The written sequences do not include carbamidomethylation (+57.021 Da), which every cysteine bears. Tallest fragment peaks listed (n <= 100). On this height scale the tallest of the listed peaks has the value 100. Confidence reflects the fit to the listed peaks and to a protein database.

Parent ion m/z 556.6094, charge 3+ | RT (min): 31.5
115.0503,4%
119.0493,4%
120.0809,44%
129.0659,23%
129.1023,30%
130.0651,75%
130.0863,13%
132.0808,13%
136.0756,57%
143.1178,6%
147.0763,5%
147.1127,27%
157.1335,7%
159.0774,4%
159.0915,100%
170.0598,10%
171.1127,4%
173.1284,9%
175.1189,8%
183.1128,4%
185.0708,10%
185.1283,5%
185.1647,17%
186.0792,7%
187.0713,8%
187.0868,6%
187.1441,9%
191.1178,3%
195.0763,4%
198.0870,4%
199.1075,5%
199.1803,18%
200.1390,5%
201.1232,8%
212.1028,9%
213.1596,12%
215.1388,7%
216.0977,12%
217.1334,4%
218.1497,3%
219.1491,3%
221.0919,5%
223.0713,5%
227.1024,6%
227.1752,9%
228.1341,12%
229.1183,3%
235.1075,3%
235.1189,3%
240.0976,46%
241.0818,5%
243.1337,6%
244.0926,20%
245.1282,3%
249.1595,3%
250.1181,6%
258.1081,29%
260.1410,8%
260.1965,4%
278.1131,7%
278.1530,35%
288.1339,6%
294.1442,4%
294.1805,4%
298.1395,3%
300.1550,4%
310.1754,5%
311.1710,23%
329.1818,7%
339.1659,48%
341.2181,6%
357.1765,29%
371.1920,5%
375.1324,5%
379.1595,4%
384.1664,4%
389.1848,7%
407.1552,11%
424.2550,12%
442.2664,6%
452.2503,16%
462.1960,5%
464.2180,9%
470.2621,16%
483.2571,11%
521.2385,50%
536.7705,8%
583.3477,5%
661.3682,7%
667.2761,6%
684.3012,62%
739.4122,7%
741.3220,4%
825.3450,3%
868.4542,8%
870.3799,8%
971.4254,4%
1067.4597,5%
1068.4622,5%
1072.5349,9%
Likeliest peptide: EQVIINTWYGGEMK
Posterior probability: 70%
Could also be: EQVILNTWYGGEMK, probability 30%
The I/L forms fit the peaks equally well.
What each peak is, taking the likeliest candidate: 147.1127 y1 | 278.1530 y2 | 464.2180 y4 | 521.2385 y5 | 684.3012 y6 | 870.3799 y7 | 971.4254 y8 | 258.1081 b2 | 357.1765 b3 | 470.2621 b4 | 583.3477 b5 | 129.1023 y1-H2O | 130.0863 y1-NH3 | 260.1410 y2-H2O | 389.1848 y3-H2O | 667.2761 y6-NH3 | 1067.4597 y9-H2O | 240.0976 b2-H2O | 241.0818 b2-NH3 | 339.1659 b3-H2O | 452.2503 b4-H2O | 329.1818 a3 | 442.2664 a4 | 115.0503 internal GG | 159.0774 internal GE-CO | 185.1647 internal VI-CO | 187.0713 internal GE | 198.0870 internal NT-H2O | 199.1803 internal II-CO | 200.1390 internal QV-CO | 213.1596 internal VI | 216.0977 internal NT | 221.0919 internal YG | 227.1752 internal II | 228.1341 internal QV | 244.0926 internal GGE | 278.1131 internal YGG | 288.1339 internal TW | 341.2181 internal QVI | 375.1324 internal GGEM | 407.1552 internal YGGE | 136.0756 Imm-Y | 159.0915 Imm-W | 1068.4622 y9-H2O isotope

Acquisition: Proteolytic enzyme: trypsin. Fragmentation by HCD; spectra measured on Q Exactive.